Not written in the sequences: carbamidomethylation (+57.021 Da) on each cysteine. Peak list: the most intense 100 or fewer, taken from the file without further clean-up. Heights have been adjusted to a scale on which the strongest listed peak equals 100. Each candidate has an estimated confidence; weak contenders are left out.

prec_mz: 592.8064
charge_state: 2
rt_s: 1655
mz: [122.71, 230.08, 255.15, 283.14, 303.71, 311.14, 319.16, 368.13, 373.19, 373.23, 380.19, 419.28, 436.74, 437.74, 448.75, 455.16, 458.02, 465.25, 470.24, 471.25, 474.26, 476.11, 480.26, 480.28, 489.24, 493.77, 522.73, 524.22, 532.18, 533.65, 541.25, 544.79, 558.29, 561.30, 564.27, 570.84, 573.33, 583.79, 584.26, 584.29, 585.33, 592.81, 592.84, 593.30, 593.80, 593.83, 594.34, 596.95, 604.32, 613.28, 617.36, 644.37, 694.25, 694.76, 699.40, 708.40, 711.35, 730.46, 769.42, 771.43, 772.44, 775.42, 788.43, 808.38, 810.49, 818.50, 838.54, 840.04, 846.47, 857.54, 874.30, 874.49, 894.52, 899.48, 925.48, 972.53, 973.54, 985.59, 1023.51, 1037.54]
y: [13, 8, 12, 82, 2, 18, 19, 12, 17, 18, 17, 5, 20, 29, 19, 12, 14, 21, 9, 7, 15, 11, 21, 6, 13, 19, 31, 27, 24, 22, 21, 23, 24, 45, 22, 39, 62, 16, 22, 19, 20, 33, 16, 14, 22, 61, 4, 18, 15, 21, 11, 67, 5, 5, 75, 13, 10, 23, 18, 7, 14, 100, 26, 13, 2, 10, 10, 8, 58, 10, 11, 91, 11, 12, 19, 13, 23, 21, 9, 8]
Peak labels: a2 (283.14) | b2 (311.14) | y8(2+) (437.74) | y4 (474.26) | b4 (541.25) | y5 (573.33) | prec-H2O(2+) (583.79) | prec-NH3(2+) (584.29) | prec(2+) (592.81) | y6 (644.37) | b6 (711.35) | y7 (775.42) | y8 (874.49) | y9 (1037.54)
Proposed sequence: FYVMAVTPTR
Certainty: high, 99%
Not ruled out: none in contention
Modifications: none | Molecular formula: C55H85N13O14S | Bonds covered: 6 of 9 | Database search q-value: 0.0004 | Order not shown by the fragments: T7-R10

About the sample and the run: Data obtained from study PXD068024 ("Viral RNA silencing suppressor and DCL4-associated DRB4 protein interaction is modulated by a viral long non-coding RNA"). Source species: Nicotiana benthamiana. Recorded for this sample: material: leaf; treatment: TurboID-EYFP-p14 (bait); extract: streptavidin enrichment of biotinylated proteins; dose: 200 µM biotin; time: 40 h post-infiltration plus 6 h biotin; method: timsTOF Pro 2, DDA. Digestion: trypsin.